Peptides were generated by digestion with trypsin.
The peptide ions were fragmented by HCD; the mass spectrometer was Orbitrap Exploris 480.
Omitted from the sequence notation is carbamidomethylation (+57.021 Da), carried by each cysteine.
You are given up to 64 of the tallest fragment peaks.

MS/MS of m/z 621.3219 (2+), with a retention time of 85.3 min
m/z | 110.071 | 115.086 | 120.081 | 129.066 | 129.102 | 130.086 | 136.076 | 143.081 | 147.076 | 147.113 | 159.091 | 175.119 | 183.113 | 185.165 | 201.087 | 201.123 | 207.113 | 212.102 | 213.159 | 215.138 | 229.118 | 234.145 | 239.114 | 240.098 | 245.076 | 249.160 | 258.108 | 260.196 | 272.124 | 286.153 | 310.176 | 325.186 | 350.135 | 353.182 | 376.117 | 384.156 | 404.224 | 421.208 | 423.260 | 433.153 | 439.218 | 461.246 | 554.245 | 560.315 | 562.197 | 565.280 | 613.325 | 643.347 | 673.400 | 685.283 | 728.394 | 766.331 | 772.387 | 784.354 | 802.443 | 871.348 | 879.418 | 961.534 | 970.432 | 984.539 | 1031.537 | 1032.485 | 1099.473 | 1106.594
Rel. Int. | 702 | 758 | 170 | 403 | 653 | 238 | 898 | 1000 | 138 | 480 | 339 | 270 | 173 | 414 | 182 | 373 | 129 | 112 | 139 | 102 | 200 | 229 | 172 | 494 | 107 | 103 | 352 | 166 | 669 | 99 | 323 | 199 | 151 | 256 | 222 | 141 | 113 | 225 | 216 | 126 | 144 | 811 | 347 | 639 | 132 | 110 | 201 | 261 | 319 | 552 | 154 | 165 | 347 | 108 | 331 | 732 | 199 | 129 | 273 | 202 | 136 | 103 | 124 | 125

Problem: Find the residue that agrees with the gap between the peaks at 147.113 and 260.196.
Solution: It works out to 113.083, which fits leucine or isoleucine (L/I) (residue mass 113.084).

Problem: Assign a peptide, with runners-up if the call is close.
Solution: EQIVEGYYLK (confidence 99%)

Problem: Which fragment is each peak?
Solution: 129.102 y1-H2O; 130.086 y1-NH3; 136.076 imm. Y; 147.113 y1; 240.098 b2-H2O; 258.108 b2; 260.196 y2; 350.135 EGY internal; 353.182 b3-H2O; 384.156 GYY internal; 423.260 y3; 643.347 y5; 772.387 y6; 984.539 y8
Apparently also in the isolation window: AAEVWMDEYK (2+, m/z 621.28): 143.081 b2; 272.124 b3; 310.176 y2; 439.218 y3; 554.245 y4; 685.283 y5; 970.432 y7; 1099.473 y8